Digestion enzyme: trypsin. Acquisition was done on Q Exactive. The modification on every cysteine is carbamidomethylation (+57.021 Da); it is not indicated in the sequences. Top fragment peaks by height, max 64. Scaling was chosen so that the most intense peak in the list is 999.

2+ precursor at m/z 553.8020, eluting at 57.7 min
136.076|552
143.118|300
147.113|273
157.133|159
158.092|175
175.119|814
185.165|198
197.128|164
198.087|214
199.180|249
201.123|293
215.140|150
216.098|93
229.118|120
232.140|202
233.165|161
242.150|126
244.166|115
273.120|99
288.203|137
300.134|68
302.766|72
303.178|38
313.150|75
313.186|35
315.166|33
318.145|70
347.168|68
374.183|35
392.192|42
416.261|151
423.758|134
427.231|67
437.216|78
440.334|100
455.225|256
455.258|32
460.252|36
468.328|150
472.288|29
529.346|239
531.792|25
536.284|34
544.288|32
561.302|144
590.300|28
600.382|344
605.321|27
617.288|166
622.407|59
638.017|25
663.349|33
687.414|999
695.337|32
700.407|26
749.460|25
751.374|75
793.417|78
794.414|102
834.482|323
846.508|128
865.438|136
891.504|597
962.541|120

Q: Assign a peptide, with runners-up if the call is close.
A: GSAGFSALQLR (99%)

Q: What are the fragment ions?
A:
| m/z | ion |
|---|---|
| 158.092 | y1-17 |
| 175.119 | y1 |
| 198.087 | b3-18 |
| 216.098 | b3 |
| 242.150 | internal-LQ |
| 273.120 | b4 |
| 288.203 | y2 |
| 313.186 | internal-ALQ |
| 416.261 | y3 |
| 529.346 | y4 |
| 600.382 | y5 |
| 687.414 | y6 |
| 834.482 | y7 |
| 891.504 | y8 |
| 962.541 | y9 |

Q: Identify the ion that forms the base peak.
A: The signal at m/z 687.414 corresponds to y6, namely the last 6 residues (SALQLR), charge 1+.